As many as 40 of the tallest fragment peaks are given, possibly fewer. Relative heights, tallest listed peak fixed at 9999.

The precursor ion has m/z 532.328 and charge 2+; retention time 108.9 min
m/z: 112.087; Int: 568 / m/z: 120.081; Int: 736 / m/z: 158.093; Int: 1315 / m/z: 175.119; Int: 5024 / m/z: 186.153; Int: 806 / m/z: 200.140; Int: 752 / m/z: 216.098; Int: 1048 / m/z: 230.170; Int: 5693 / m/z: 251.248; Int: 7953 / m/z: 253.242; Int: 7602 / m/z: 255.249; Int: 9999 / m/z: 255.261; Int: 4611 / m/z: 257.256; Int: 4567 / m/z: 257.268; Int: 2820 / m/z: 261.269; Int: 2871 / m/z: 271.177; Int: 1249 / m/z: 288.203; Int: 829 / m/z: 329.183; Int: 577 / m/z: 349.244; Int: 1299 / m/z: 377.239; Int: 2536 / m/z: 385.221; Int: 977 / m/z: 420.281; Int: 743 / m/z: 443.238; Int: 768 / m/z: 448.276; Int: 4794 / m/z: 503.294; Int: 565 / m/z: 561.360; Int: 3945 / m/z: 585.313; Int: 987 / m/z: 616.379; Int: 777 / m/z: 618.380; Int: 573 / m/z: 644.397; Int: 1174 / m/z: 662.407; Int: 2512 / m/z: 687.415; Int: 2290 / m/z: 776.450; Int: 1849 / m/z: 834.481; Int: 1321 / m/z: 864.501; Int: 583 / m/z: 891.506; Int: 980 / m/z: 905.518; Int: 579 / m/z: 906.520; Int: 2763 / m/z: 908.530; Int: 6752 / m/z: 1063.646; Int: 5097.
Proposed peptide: (tmt)-FALTNLR
Probability correct: 99%
Other contenders: none in contention
Calculated monoisotopic mass: 1062.6389 Da
Marked peaks: R-NH3 immonium 112.087 | F immonium 120.081 | y1-NH3 158.093 | y1 175.119 | intact tag 230.170 | y2-NH3 271.177 | y2 288.203 | int(LTN) 329.183 | a1 349.244 | b1 377.239 | y3-NH3 385.221 | a2 420.281 | b2 448.276 | y4 503.294 | b3 561.360 | y5 616.379 | b4-H2O 644.397 | b4 662.407 | y6 687.415 | b5 776.450 | parent 1063.646

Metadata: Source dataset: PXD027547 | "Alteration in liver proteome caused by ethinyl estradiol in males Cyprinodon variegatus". The analysed material came from Cyprinodon variegatus. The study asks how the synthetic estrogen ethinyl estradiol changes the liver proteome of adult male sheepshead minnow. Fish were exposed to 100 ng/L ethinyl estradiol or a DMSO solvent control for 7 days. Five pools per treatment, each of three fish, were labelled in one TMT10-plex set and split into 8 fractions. Recorded for this sample: run type: fraction series; material: liver; sex: male; TMT mix: 5 ethinyl estradiol 100 ng/L pools and 5 solvent control (DMSO) pools; time: 7 days exposure. Digested with trypsin. Acquisition instrument: LTQ Orbitrap Elite.